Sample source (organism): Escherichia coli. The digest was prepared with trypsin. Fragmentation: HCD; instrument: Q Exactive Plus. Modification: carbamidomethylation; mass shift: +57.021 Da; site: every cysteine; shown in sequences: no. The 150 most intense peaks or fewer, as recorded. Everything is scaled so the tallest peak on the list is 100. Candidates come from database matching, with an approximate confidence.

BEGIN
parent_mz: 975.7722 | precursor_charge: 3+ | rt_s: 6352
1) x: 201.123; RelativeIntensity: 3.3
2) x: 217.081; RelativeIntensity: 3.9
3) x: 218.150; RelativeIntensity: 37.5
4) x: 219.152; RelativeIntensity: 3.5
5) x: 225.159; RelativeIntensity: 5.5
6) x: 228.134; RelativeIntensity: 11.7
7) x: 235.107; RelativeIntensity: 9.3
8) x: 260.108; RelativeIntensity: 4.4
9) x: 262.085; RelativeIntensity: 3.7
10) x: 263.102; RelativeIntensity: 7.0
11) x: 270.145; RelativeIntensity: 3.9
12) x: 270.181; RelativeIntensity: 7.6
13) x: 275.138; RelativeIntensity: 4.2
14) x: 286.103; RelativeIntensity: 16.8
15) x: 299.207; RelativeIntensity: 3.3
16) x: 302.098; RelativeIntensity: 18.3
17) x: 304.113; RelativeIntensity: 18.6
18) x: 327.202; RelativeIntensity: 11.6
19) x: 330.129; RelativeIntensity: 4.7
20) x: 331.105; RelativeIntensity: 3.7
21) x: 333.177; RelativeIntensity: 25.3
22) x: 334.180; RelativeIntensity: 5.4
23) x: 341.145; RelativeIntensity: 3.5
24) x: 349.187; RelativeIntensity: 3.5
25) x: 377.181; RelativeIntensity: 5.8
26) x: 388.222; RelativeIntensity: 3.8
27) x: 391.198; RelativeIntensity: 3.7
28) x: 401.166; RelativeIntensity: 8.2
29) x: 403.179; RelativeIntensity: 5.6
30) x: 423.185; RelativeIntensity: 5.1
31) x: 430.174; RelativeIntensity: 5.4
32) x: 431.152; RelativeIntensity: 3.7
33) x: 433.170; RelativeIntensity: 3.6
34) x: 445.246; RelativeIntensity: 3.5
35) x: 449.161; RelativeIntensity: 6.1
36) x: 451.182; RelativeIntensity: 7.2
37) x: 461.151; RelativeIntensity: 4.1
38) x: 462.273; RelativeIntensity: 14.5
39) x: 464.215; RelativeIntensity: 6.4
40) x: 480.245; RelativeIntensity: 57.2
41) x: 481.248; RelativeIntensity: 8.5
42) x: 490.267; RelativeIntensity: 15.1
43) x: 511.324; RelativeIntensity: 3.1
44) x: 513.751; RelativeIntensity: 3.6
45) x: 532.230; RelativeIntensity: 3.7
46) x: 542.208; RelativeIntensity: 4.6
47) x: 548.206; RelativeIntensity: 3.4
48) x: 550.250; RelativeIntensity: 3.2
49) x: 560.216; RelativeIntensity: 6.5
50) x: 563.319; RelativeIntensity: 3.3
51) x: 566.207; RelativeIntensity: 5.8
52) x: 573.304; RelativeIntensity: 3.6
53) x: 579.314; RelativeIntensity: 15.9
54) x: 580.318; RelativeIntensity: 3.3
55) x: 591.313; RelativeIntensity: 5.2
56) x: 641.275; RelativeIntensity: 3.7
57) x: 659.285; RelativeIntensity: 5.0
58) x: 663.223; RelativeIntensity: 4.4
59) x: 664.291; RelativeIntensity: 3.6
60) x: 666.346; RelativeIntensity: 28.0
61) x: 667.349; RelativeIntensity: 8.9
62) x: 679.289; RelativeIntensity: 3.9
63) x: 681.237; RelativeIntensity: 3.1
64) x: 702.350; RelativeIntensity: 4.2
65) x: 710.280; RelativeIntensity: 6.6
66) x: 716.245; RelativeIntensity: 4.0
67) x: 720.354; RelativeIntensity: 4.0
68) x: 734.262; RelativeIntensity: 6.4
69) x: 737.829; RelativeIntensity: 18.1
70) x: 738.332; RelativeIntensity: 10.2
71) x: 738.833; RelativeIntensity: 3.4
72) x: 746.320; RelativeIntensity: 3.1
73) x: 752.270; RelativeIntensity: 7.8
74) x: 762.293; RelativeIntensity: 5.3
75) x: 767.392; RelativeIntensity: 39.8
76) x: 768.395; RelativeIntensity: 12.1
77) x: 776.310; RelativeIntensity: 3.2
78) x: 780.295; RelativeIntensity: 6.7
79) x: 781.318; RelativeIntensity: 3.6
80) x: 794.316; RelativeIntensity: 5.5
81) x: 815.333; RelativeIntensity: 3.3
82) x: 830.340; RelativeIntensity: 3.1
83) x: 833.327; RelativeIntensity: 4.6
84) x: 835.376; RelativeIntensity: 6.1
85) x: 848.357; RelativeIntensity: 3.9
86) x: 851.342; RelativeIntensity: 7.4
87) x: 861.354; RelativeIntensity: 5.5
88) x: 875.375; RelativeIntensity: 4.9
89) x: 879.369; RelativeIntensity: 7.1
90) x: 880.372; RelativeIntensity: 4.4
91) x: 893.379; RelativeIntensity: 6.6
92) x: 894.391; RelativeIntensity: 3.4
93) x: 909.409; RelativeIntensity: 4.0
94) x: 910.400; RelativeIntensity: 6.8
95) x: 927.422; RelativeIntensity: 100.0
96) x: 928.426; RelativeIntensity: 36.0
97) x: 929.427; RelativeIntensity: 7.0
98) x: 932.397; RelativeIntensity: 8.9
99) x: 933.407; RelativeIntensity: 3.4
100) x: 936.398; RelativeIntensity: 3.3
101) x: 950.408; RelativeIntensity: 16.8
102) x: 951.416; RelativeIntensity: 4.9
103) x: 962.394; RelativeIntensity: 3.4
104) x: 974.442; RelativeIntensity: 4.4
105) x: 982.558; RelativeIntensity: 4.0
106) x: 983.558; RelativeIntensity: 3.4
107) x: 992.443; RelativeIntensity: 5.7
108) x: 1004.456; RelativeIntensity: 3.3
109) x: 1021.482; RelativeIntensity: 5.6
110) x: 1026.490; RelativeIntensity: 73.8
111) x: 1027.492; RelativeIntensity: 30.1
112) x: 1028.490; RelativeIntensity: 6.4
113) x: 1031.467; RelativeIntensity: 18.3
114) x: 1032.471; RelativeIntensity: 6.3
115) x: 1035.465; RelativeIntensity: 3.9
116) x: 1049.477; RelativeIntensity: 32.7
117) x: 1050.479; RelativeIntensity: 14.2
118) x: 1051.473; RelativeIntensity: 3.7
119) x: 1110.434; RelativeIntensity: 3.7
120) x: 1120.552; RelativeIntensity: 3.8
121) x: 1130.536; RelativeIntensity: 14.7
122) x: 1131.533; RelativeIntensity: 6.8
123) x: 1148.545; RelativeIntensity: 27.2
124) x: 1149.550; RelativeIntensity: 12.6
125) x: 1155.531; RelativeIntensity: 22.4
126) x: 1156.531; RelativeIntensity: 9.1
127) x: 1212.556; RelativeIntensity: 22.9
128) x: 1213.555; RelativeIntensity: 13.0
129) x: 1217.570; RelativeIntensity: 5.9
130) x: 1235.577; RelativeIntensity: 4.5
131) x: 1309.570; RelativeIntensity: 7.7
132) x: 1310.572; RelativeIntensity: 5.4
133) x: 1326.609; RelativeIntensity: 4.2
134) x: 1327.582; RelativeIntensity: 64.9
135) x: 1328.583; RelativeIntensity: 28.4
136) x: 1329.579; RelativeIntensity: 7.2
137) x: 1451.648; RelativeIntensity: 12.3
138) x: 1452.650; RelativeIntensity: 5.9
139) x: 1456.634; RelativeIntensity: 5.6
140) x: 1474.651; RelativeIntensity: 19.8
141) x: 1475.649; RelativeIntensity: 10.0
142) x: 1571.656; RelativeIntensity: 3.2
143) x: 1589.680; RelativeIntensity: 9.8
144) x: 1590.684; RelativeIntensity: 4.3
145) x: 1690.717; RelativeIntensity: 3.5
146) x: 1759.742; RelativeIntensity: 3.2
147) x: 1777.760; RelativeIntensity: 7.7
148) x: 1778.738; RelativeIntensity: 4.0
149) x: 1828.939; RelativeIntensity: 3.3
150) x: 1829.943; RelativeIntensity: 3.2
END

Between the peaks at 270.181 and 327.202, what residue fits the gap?
For a gap of 57.021, the match is glycine (G), with residue mass 57.021.

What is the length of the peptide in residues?
It has 27 residues.

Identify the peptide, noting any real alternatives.
GVLGYTEDDVVSTDFN(deam)GEVCTSVFDAK
How sure: 99%

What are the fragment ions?
218.150 → y2
333.177 → y3
480.245 → y4
579.314 → y5
666.346 → y6
767.392 → y7
927.422 → y8
464.215 → y8++
1026.490 → y9
513.751 → y9++
1155.531 → y10
1212.556 → y11
1327.582 → y12
664.291 → y12++
1474.651 → y13
737.829 → y13++
1589.680 → y14
1690.717 → y15
1777.760 → y16
270.181 → b3
327.202 → b4
490.267 → b5
591.313 → b6
720.354 → b7
835.376 → b8
950.408 → b9
1049.477 → b10
1148.545 → b11
1235.577 → b12
1451.648 → b14
201.123 → y2-NH3
909.409 → y8-H2O
910.400 → y8-NH3
1309.570 → y12-H2O
1456.634 → y13-H2O
1571.656 → y14-H2O
1759.742 → y16-H2O
573.304 → b6-H2O
702.350 → b7-H2O
932.397 → b9-H2O
1031.467 → b10-H2O
1130.536 → b11-H2O
1217.570 → b12-H2O
299.207 → a4
462.273 → a5
563.319 → a6
1021.482 → a10
1120.552 → a11
217.081 → int TD
235.107 → int DF-CO
260.108 → int VC
262.085 → int CT
263.102 → int DF
286.103 → int STD-H2O
302.098 → int N(deam)GE
304.113 → int STD
330.129 → int DDV
401.166 → int N(deam)GEV
403.179 → int VSTD
451.182 → int GYTE
461.151 → int TEDD
219.152 → y2 iso1
334.180 → y3 iso1
481.248 → y4 iso1
580.318 → y5 iso1
667.349 → y6 iso1
738.332 → y13++ iso1
738.833 → y13++ iso2
768.395 → y7 iso1
928.426 → y8 iso1
929.427 → y8 iso2
933.407 → b9-H2O iso1
951.416 → b9 iso1
1027.492 → y9 iso1
1028.490 → y9 iso2
1032.471 → b10-H2O iso1
1050.479 → b10 iso1
1131.533 → b11-H2O iso1
1149.550 → b11 iso1
1156.531 → y10 iso1
1213.555 → y11 iso1
1310.572 → y12-H2O iso1
1328.583 → y12 iso1
1329.579 → y12 iso2
1452.650 → b14 iso1
1475.649 → y13 iso1
1590.684 → y14 iso1